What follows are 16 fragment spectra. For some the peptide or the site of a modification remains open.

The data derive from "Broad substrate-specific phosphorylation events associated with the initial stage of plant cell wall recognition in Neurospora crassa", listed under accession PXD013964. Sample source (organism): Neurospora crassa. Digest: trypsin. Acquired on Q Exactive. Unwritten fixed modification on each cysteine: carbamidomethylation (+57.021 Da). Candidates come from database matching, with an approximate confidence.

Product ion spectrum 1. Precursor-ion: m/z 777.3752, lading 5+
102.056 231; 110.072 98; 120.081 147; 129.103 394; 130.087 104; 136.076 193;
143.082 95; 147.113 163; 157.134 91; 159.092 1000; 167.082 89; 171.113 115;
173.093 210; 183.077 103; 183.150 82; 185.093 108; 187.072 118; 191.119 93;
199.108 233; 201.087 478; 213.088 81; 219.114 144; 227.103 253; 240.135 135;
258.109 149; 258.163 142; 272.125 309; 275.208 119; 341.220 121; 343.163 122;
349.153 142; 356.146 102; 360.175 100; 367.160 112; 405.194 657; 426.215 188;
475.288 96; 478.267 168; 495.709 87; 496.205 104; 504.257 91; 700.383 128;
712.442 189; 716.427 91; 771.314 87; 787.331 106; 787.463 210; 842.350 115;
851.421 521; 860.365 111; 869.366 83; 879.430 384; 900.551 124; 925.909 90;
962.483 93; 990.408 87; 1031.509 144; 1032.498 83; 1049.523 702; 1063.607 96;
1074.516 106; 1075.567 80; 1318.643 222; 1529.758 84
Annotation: 102.056 = a1, 110.072 = imm(H), 129.103 = y1-H2O, 130.087 = y1-NH3, 136.076 = imm(Y), 147.113 = y1, 173.093 = a2, 183.077 = b2-H2O, 201.087 = b2, 258.109 = int. GEA, 272.125 = int. EAA, 275.208 = y2, 343.163 = int. EAAA, 356.146 = int. PEE, 475.288 = y4, 716.427 = y6, 771.314 = b8-H2O, 787.463 = y7, 842.350 = b9-H2O, 860.365 = b9, 879.430 = y22³⁺, 900.551 = y8, 1063.607 = y9, 1318.643 = y22²⁺
Likeliest peptide: EATTEGEAAAEAIPEEEEEKHVSYSEYLAQLAEKK via the M+3 peak
Est. probability: 90%

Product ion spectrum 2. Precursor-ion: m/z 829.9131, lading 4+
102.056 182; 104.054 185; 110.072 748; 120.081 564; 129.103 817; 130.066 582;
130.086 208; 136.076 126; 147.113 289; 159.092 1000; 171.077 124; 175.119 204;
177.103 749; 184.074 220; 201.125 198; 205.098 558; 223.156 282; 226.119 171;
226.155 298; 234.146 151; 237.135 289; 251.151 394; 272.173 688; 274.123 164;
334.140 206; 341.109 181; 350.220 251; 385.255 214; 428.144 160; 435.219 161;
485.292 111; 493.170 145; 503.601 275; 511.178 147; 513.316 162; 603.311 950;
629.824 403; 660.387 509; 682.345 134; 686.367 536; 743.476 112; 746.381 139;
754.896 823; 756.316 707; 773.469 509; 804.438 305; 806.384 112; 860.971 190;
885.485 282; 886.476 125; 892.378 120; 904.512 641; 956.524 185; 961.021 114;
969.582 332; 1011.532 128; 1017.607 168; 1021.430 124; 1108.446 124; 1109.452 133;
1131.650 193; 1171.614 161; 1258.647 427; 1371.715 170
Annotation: 102.056 = imm(E), 110.072 = imm(H), 120.081 = imm(F), 129.103 = y1-H2O, 130.086 = y1-NH3, 147.113 = y1, 159.092 = imm(W), 177.103 = a2, 201.125 = int. SL, 205.098 = b2, 223.156 = int. HL-CO, 226.119 = int. AGP, 226.155 = int. PK, 234.146 = y2, 237.135 = int. VH, 251.151 = int. HL, 334.140 = b3, 350.220 = int. LVH, 435.219 = y5, 503.601 = y16³⁺, 603.311 = y7, 629.824 = y14²⁺, 686.367 = y15²⁺, 746.381 = y16-NH3²⁺, 754.896 = y16²⁺, 804.438 = y17²⁺, 860.971 = y18²⁺, 885.485 = y10, 892.378 = b7, 956.524 = y11, 961.021 = y20²⁺, 1021.430 = b8, 1108.446 = b9, 1109.452 = b9+i, 1171.614 = y13, 1258.647 = y14, 1371.715 = y15
Likeliest peptide: GFEWDKEESWTSLLVHLSTNAGPKPAGGSSK via the M+1 peak
Est. probability: 99%

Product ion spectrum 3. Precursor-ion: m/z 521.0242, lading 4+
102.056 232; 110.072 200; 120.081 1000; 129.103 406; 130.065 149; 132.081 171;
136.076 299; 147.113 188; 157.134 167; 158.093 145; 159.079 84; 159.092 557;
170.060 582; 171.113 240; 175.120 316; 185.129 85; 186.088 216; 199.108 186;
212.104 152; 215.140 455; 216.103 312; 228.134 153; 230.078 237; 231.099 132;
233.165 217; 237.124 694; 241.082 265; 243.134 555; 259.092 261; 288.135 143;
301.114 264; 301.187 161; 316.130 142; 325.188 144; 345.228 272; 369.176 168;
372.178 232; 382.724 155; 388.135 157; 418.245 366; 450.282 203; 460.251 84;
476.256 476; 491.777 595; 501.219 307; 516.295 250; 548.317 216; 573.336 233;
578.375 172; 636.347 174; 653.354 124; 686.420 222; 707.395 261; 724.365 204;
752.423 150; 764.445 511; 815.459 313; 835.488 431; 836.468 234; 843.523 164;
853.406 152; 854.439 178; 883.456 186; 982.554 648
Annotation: 102.056 = imm(E), 120.081 = imm(F), 129.103 = y1-H2O, 147.113 = y1, 215.140 = a2, 243.134 = b2, 301.114 = int. ADN, 372.178 = b3, 382.724 = y6²⁺, 388.135 = int. EEE, 418.245 = y7²⁺, 450.282 = y3, 491.777 = y8²⁺, 501.219 = b4, 548.317 = y9²⁺, 578.375 = y4, 764.445 = y6, 835.488 = y7, 982.554 = y8
Likeliest peptide: IEEELADNAIFAGEKFRK via the M+1 peak
Est. probability: 98%

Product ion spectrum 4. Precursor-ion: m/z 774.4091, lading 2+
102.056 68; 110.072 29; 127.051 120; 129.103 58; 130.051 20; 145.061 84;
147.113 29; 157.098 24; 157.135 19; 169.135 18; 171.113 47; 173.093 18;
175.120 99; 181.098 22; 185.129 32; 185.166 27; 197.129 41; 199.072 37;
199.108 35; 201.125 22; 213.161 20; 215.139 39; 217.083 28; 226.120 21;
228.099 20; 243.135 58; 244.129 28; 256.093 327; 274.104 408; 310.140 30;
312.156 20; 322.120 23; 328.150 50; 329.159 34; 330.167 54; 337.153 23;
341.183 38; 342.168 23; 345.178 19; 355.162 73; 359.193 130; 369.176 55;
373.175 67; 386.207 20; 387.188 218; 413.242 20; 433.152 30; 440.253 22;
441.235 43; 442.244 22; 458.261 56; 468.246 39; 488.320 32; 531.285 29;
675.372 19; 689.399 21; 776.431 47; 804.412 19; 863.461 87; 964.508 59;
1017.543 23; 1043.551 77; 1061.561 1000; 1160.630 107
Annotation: 102.056 = imm(E), 127.051 = b2-H2O, 145.061 = b2, 169.135 = int. VP-CO, 171.113 = int. PT-CO, 175.120 = y1, 181.098 = int. PT-H2O, 185.166 = int. IV-CO, 197.129 = int. VP, 199.072 = int. SE-H2O, 199.108 = int. PT, 201.125 = int. SL, 213.161 = int. IV, 215.139 = int. EI-CO, 217.083 = int. SE, 243.135 = int. EI, 256.093 = b3-H2O, 274.104 = b3, 312.156 = int. SEI-H2O, 330.167 = int. SEI, 359.193 = a4, 369.176 = b4-H2O, 373.175 = int. PTSS, 387.188 = b4, 468.246 = b5-H2O, 488.320 = y4, 531.285 = y10²⁺, 689.399 = y6, 776.431 = y7, 863.461 = y8, 964.508 = y9, 1043.551 = y10-H2O, 1061.561 = y10, 1160.630 = y11
Likeliest peptide: GSEIVPTSSSNSLLR via the M+1 peak
Est. probability: 99%

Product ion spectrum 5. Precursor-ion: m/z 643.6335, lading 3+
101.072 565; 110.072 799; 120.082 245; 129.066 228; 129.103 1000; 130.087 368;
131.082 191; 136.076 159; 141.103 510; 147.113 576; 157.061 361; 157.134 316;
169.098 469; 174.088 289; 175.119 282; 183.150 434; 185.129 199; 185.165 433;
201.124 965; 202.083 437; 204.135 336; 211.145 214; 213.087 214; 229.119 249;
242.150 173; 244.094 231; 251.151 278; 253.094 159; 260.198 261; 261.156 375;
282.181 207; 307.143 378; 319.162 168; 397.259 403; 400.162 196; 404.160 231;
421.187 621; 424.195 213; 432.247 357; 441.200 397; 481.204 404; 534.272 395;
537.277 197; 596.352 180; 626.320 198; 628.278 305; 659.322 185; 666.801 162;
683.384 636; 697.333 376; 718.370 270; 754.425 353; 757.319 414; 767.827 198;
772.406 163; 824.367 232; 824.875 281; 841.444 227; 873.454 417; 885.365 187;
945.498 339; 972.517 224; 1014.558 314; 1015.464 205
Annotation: 101.072 = imm(Q), 110.072 = imm(H), 120.082 = imm(F), 129.103 = y1-H2O, 130.087 = y1-NH3, 147.113 = y1, 201.124 = a2, 229.119 = b2, 260.198 = y2, 397.259 = y3, 400.162 = int. DHF, 424.195 = int. SAQH, 481.204 = b4, 596.352 = y5, 628.278 = b5, 683.384 = y6, 754.425 = y7, 757.319 = b6, 841.444 = y8, 885.365 = b7
Likeliest peptide: DLDHFEQDSSASAQHLK via the M+1 peak
Est. probability: 99%

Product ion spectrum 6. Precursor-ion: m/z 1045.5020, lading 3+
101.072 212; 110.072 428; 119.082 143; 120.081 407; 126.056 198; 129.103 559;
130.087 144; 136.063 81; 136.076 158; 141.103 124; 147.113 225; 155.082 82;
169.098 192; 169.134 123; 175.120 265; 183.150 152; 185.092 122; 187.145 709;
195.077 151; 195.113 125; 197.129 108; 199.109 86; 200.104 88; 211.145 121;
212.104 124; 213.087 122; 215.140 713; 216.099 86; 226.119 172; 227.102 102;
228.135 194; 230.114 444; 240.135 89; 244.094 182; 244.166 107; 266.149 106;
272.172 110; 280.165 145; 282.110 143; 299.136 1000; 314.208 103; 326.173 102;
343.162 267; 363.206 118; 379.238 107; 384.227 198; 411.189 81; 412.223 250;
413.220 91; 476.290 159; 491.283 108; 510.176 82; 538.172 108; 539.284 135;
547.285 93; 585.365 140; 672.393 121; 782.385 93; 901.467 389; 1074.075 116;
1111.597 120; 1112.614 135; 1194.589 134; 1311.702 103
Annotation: 101.072 = imm(Q), 129.103 = y1-H2O, 130.087 = y1-NH3, 136.076 = imm(Y), 147.113 = y1, 187.145 = a2, 197.129 = b2-H2O, 215.140 = b2, 314.208 = b3, 326.173 = int. PEV, 343.162 = int. VQD, 539.284 = b5-H2O, 585.365 = y5, 672.393 = y6, 1194.589 = y10
Likeliest peptide: TLVQDVASTKPNKSMTGT[Phospho]PMYMSPEVIK via the M+1 peak
Est. probability: 35%
Alternative assignments: TLVQDVASTKPNKSMT[Phospho]GTPMYMSPEVIK via the M+1 peak - 10%; TLVQDVASTKPNKS[Phospho]MTGTPMYMSPEVIK via the M+1 peak - 5%
The peaks do not settle the modification site.

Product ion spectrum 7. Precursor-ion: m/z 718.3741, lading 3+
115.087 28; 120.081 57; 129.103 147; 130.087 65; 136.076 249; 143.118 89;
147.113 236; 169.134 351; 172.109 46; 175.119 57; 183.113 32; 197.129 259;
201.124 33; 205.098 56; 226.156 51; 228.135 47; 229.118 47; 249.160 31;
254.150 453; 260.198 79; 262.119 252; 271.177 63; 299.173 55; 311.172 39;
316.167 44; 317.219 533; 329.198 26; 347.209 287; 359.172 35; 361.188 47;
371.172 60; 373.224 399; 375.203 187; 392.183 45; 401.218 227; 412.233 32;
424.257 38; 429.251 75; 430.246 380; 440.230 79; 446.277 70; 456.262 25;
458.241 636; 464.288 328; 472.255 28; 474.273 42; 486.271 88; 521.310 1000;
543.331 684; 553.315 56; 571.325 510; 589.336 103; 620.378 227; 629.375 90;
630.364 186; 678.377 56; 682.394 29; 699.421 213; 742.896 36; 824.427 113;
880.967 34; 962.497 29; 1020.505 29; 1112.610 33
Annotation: 136.076 = imm(Y), 175.119 = y1, 201.124 = a2, 229.118 = b2, 392.183 = b3, 629.375 = y6, 678.377 = y13²⁺, 742.896 = y14²⁺, 824.427 = y15²⁺, 880.967 = y16²⁺, 962.497 = y17²⁺, 1112.610 = y11
Likeliest peptide: LDYLYESRPTAVDLGNAVR via the M+1 peak
Est. probability: 85%

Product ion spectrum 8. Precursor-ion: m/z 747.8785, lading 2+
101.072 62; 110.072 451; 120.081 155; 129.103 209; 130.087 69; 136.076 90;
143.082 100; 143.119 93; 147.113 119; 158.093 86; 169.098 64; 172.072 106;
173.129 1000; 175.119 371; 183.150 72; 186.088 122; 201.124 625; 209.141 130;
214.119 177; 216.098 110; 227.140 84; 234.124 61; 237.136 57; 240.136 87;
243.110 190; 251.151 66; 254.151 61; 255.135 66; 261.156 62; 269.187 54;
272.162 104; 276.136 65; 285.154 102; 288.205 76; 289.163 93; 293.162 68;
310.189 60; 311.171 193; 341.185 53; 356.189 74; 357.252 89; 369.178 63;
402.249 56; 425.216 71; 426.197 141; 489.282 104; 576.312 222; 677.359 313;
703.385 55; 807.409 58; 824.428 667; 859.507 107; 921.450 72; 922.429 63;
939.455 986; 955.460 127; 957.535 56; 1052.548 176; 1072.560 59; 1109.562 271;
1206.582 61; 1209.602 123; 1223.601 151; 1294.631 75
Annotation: 120.081 = imm(F), 158.093 = y1-NH3, 172.072 = int. NG, 173.129 = a2, 175.119 = y1, 186.088 = int. AN, 201.124 = b2, 243.110 = int. ANG, 254.151 = b3-H2O, 272.162 = b3, 285.154 = int. NGI, 289.163 = y2, 369.178 = b4-NH3, 402.249 = y3, 425.216 = b5-H2O, 426.197 = b5-NH3, 489.282 = y4, 576.312 = y5, 677.359 = y6, 807.409 = y7-NH3, 824.428 = y7, 921.450 = y8-H2O, 922.429 = y8-NH3, 939.455 = y8, 1052.548 = y9, 1109.562 = y10, 1223.601 = y11, 1294.631 = y12
Likeliest peptide: SLANGIDFTSSINR
Est. probability: 99%

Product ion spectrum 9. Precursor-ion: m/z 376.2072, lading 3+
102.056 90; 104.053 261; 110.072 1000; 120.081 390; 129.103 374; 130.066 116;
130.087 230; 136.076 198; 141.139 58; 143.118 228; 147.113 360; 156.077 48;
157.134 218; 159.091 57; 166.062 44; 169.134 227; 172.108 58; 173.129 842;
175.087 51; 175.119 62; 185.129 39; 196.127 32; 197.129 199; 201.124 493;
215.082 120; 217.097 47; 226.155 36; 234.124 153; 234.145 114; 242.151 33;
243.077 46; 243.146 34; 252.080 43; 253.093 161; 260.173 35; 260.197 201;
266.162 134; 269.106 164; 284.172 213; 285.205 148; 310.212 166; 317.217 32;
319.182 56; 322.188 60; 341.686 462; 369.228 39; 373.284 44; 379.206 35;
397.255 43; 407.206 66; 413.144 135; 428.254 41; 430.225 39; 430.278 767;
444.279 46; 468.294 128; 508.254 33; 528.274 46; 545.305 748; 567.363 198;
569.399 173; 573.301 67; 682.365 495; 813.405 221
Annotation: 104.053 = imm(M), 110.072 = imm(H), 157.134 = int. LA-CO, 172.108 = y1-NH3, 173.129 = a2, 185.129 = int. LA, 201.124 = b2, 242.151 = int. GLA, 243.146 = y2-NH3, 253.093 = int. HD, 260.173 = y2, 269.106 = int. MH, 341.686 = y6²⁺, 407.206 = y7²⁺, 430.278 = y4, 528.274 = y5-NH3, 545.305 = y5, 682.365 = y6, 813.405 = y7
Likeliest peptide: ISLMHDGLAR[Methyl]
Est. probability: 85%

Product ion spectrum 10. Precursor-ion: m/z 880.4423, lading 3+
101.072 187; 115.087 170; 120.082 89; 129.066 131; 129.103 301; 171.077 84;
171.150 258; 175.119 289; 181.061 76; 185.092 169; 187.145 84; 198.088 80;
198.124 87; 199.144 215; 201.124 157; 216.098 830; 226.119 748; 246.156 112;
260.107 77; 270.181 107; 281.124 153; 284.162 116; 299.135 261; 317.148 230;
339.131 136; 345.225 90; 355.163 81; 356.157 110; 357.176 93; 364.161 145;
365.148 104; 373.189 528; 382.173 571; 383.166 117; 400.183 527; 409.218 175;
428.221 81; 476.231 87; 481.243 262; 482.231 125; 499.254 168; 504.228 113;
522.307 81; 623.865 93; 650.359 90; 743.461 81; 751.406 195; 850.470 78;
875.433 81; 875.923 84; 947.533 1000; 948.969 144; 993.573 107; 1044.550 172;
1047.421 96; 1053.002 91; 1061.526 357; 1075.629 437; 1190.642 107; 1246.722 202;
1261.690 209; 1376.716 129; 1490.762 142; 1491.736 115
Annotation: 101.072 = imm(Q), 120.082 = imm(F), 175.119 = y1, 198.088 = b2-H2O, 198.124 = int. PQ-CO, 201.124 = int. TV, 216.098 = b2, 226.119 = int. PQ, 246.156 = y2, 260.107 = int. MQ, 299.135 = b3-H2O, 317.148 = b3, 373.189 = int. PQF, 400.183 = b4-H2O, 409.218 = y3, 499.254 = b5-H2O, 504.228 = int. PQFM, 522.307 = y4, 650.359 = y5, 751.406 = y6, 850.470 = y7, 875.433 = y15²⁺, 947.533 = y8, 948.969 = y16²⁺, 1053.002 = y18-NH3²⁺, 1061.526 = y18²⁺, 1075.629 = y9, 1190.642 = y10, 1261.690 = y11, 1376.716 = y12, 1490.762 = y13
Likeliest peptide: TNTTVPQFMQNDADKPVTQIYAR via the M+1 peak
Est. probability: 99%

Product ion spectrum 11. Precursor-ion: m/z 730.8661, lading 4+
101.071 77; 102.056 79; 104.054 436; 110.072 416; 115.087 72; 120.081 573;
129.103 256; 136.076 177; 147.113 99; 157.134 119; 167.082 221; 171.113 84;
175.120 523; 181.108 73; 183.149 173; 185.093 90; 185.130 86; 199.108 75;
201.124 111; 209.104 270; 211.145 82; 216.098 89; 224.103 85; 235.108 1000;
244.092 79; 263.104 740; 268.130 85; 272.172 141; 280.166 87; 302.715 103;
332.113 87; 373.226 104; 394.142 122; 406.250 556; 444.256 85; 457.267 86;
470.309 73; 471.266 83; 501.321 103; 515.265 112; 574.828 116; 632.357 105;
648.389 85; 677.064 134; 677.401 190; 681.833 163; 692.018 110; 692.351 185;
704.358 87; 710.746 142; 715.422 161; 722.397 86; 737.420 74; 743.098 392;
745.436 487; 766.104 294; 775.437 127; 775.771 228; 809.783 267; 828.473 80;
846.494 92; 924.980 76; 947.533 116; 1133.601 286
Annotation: 104.054 = imm(M), 120.081 = imm(F), 171.113 = int. PT-CO, 175.120 = y1, 183.149 = int. PL-CO, 199.108 = int. PT, 201.124 = int. IS, 211.145 = int. PL, 235.108 = a2, 263.104 = b2, 394.142 = b3, 406.250 = y7²⁺, 470.309 = y4, 677.064 = y19³⁺, 677.401 = y19³⁺+i, 710.746 = y20³⁺, 715.422 = y13²⁺, 743.098 = y21³⁺, 828.473 = y15-NH3²⁺
Likeliest peptide: DFMMS[Phospho]PTGSVISRPPLPVDANRPVVR via the M+2 peak
Est. probability: 55%
Alternative assignments: DFMMSPTGS[Phospho]VISRPPLPVDANRPVVR via the M+2 peak - 15%; DFMMSPTGSVIS[Phospho]RPPLPVDANRPVVR via the M+2 peak - 10%; DFMMSPT[Phospho]GSVISRPPLPVDANRPVVR via the M+2 peak - 5%
The peaks do not settle the modification site.

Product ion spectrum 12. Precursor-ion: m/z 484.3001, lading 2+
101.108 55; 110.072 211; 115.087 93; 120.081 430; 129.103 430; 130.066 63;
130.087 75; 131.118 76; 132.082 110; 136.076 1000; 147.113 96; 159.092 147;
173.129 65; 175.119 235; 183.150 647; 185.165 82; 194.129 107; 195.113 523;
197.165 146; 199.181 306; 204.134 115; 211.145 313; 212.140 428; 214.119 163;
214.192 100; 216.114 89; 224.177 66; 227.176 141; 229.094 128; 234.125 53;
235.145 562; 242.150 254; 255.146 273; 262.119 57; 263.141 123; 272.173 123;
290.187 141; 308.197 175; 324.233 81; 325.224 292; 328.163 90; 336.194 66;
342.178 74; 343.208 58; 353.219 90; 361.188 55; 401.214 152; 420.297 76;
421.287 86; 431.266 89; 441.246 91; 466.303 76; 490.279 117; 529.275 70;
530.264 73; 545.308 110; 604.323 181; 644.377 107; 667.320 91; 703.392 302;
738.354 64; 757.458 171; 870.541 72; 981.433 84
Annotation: 101.108 = imm(K), 129.103 = y1-H2O, 130.087 = y1-NH3, 147.113 = y1, 183.150 = a2, 204.134 = y2, 211.145 = b2, 324.233 = b3, 431.266 = y4, 545.308 = y5, 644.377 = y6, 757.458 = y7, 870.541 = y8
Likeliest peptide: PLLVNNLGK
Est. probability: 95%

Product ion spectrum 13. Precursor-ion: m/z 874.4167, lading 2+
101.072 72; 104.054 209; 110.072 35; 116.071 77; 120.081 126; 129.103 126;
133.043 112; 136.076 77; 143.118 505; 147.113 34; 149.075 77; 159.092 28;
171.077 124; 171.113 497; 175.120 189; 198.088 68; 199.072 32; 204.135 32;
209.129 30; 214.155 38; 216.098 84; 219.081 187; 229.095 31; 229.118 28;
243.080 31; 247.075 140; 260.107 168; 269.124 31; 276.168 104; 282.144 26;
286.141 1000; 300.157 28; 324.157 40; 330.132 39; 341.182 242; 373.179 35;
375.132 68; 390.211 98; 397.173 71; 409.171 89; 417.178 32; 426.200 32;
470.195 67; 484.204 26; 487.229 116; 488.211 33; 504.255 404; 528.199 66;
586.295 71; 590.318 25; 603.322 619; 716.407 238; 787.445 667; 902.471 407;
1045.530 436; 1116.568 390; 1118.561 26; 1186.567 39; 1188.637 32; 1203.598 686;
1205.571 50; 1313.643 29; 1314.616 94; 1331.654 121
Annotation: 101.072 = imm(Q), 104.054 = imm(M), 143.118 = a2, 171.113 = b2, 175.120 = y1, 198.088 = int. QS-H2O, 216.098 = int. QS, 219.081 = int. DM-CO, 229.095 = int. NN, 229.118 = int. LD, 247.075 = int. DM, 260.107 = int. MQ, 276.168 = y2, 286.141 = b3, 300.157 = int. DAI, 330.132 = int. AE[Methyl]D, 375.132 = int. DMQ, 390.211 = y3, 417.178 = b4, 487.229 = y4-NH3, 504.255 = y4, 586.295 = y5-NH3, 603.322 = y5, 716.407 = y6, 787.445 = y7, 902.471 = y8, 1045.530 = y9, 1116.568 = y10, 1186.567 = y11-NH3, 1203.598 = y11, 1313.643 = y12-H2O, 1331.654 = y12
Likeliest peptide: GLDMQSAE[Methyl]DAIVNNTR
Est. probability: 90%

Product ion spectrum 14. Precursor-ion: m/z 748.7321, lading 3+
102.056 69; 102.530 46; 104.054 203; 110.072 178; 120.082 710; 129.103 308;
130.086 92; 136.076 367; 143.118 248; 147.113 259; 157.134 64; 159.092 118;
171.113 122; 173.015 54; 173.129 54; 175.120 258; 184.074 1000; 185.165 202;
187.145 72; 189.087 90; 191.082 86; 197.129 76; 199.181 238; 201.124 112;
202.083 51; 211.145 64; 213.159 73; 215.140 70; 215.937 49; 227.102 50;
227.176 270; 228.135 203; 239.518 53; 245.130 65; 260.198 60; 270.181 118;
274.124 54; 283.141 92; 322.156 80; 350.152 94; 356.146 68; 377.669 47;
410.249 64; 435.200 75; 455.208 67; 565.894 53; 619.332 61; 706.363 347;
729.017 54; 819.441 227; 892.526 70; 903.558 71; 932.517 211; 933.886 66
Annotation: 102.056 = imm(E), 129.103 = y1-H2O, 130.086 = y1-NH3, 147.113 = y1, 189.087 = b2, 260.198 = y2, 619.332 = y5, 706.363 = y6, 819.441 = y7
Likeliest peptide: TSVDPEEVVELIILSTEELK via the M+1 peak
Est. probability: 90%

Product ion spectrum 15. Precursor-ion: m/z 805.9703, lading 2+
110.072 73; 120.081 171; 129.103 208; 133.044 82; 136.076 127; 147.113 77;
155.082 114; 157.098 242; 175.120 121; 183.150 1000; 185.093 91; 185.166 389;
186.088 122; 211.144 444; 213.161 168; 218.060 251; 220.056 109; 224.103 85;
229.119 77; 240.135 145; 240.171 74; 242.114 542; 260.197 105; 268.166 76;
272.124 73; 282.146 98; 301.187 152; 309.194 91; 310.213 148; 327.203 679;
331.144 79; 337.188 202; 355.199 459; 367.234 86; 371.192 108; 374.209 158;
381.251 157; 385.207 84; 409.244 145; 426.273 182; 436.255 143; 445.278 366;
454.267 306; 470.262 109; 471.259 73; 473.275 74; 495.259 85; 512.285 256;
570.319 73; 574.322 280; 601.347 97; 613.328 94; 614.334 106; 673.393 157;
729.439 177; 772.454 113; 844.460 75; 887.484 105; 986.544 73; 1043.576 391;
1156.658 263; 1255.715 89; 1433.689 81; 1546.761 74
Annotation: 129.103 = y1-H2O, 147.113 = y1, 224.103 = b3-H2O, 242.114 = b3, 260.197 = y2, 268.166 = int. GPI, 272.124 = int. GVD, 310.213 = int. PIV, 327.203 = a4, 337.188 = b4-H2O, 355.199 = b4, 367.234 = int. GPIV, 371.192 = int. GVDV, 385.207 = int. IGVD, 426.273 = a5, 436.255 = b5-H2O, 445.278 = y4, 454.267 = b5, 570.319 = y11-NH3²⁺, 574.322 = y5, 673.393 = y6, 772.454 = y7, 887.484 = y8, 986.544 = y9, 1043.576 = y10, 1156.658 = y11
Likeliest peptide: SGPIVIGVDVVEGQLK via the M+1 peak
Est. probability: 99%

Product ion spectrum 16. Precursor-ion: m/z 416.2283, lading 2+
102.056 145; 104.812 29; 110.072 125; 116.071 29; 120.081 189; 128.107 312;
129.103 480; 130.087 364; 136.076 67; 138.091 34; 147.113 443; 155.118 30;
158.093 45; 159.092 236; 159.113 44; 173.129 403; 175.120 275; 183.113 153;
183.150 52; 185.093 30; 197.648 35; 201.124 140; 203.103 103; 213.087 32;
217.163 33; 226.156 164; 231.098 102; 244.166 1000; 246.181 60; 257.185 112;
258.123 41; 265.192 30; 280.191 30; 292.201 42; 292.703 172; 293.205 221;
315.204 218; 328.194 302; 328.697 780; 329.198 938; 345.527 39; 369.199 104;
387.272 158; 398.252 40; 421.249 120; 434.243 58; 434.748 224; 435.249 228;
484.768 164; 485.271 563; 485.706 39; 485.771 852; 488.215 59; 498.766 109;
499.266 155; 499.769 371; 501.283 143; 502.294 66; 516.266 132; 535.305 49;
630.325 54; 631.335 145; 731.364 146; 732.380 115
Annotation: 102.056 = imm(E), 129.103 = y1-H2O, 130.087 = y1-NH3, 147.113 = y1, 159.092 = imm(W), 173.129 = a2, 183.113 = b2-H2O, 201.124 = b2, 226.156 = y2-H2O, 244.166 = y2, 315.204 = y3, 488.215 = int. TEWA, 501.283 = y4, 630.325 = y5
Likeliest peptide: VTEWAPK via the M+1 peak
Est. probability: 99%